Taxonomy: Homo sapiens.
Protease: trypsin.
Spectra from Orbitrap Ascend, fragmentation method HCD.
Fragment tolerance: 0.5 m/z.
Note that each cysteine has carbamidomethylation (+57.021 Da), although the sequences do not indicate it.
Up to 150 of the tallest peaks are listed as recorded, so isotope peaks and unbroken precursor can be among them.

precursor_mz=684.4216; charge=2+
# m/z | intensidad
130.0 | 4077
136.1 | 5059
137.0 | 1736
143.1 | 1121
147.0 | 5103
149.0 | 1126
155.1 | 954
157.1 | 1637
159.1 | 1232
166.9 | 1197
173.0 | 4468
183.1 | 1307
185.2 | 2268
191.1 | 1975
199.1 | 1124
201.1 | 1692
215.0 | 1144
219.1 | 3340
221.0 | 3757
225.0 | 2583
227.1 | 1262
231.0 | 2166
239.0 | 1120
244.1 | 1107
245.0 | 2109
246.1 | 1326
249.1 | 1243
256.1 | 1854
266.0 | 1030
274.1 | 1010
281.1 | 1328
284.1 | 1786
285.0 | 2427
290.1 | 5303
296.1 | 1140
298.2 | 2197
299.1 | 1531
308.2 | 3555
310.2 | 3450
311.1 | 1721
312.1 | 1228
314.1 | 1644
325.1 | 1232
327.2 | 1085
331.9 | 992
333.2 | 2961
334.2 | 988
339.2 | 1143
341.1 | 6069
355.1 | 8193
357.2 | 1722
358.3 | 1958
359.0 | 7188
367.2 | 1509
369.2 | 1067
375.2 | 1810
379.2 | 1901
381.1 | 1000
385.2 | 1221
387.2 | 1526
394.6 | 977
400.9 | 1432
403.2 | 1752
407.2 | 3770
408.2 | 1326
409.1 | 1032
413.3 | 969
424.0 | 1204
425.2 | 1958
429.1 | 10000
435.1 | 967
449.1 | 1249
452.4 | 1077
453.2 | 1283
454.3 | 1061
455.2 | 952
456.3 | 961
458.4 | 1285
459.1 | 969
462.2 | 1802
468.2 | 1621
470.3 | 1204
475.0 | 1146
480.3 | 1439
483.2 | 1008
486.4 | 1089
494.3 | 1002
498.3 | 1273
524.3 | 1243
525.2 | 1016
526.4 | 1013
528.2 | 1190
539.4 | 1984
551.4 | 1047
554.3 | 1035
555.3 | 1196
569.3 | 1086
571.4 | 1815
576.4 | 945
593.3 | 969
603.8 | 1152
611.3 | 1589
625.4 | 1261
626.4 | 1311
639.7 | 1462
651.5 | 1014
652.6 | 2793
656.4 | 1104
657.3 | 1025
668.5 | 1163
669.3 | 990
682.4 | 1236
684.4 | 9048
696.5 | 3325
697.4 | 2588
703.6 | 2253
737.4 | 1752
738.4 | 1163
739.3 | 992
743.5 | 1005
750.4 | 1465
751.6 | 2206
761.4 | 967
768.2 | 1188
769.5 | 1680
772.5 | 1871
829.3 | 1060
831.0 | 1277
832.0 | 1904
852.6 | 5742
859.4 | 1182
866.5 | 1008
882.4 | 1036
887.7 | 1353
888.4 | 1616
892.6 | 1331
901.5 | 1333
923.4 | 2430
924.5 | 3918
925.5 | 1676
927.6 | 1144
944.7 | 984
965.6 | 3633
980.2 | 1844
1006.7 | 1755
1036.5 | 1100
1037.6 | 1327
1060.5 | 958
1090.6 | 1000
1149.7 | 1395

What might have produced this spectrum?
FAALITVLALAEK[Label:13C(6)15N(2)] - high

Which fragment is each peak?
ion	m/z
y3+	355.1
y8+	852.6
b3+	290.1
y9+	965.6
b2+	219.1
y7+	751.6
y5+	539.4
a2+	191.1
y2+	284.1
b4+	403.2
y4+	468.2
y11+	1149.7
b5-H2O+	498.3
y1+	155.1

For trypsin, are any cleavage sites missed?
Zero missed sites.